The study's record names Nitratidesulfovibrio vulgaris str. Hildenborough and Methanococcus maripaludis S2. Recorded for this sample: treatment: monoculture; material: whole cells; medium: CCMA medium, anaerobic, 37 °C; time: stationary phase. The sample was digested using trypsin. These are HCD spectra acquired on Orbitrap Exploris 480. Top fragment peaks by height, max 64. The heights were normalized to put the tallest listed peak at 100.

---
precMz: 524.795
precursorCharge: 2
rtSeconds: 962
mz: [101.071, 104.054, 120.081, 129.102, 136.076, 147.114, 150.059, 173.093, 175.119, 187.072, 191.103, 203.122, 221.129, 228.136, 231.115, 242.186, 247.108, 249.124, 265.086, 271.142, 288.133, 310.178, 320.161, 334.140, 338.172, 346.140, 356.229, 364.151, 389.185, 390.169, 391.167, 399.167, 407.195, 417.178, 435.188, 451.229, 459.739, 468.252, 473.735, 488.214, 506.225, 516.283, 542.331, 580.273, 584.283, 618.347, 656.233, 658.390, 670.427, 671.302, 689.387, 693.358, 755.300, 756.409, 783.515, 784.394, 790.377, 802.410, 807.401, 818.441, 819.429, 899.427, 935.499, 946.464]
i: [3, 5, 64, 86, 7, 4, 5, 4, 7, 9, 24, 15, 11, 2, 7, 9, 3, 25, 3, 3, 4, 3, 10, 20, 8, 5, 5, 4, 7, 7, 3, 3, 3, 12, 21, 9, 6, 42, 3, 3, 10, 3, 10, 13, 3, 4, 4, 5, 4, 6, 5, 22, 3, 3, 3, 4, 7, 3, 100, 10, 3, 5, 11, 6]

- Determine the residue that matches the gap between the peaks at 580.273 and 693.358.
  For a gap of 113.085, the match is leucine or isoleucine (L/I), with residue mass 113.084.

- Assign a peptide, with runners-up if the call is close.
  IKNLEFER
Estimated confidence: very high, 99%

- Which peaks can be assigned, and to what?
  120.08 Imm-F
175.12 y1
228.14 int. NL
242.19 b2
356.23 b3
451.23 y3
459.74 y7-NH3++
468.25 y7++
516.28 p-NH3++
580.27 y4
693.36 y5
790.38 y6-NH3
807.40 y6
935.50 y7